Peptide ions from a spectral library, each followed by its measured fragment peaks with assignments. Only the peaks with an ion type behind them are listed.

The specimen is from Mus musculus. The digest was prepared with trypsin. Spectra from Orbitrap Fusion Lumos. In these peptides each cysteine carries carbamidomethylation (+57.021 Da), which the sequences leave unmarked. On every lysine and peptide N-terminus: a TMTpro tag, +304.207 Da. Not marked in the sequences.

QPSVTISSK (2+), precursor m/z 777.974
185.094 <5> [internal PS], 284.163 <4> [internal PSV], 305.216 <23> [tag ion], 385.212 <7> [internal PSVT], 405.280 <34> [a1], 433.276 <100> [b1], 451.322 <13> [y1], 538.356 <14> [y2], 589.369 <4> [a3], 617.361 <13> [b3],
625.390 <34> [y3], 688.439 <10> [a4], 716.430 <16> [b4], 738.479 <17> [y4], 817.482 <13> [b5], 839.525 <21> [y5], 912.552 <5> [b6-H2O], 930.564 <6> [b6], 1025.627 <4> [y7], 1104.675 <6> [y8-H2O],
1122.670 <36> [y8]
Est. probability: 99%

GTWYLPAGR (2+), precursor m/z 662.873
136.076 <59> [Y immonium], 158.093 <21> [y1-NH3], 159.093 <16> [W immonium], 175.120 <65> [y1], 226.121 <18> [internal PAG], 305.215 <100> [tag ion], 383.207 <47> [y4-NH3], 400.232 <69> [y4], 463.283 <21> [b2], 513.316 <24> [y5],
621.371 <22> [a3], 649.363 <52> [b3], 676.385 <17> [y6], 784.439 <31> [a4], 812.427 <49> [b4], 862.458 <22> [y7], 925.514 <20> [b5], 963.510 <18> [y8]
Est. probability: 99%

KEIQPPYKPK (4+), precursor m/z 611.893
305.216 <42> [tag ion], 433.786 <31> [b2 2+], 451.323 <48> [y1], 490.327 <29> [b3 2+], 548.375 <100> [y2], 554.357 <39> [b4 2+], 620.906 <10> [y5 2+], 669.430 <28> [y6 2+], 693.431 <11> [internal PYK], 790.483 <23> [internal PPYK],
848.555 <11> [b2-H2O], 866.561 <10> [b2], 979.640 <10> [b3], 1107.707 <22> [b4], 1337.862 <14> [y6]
Est. probability: 98%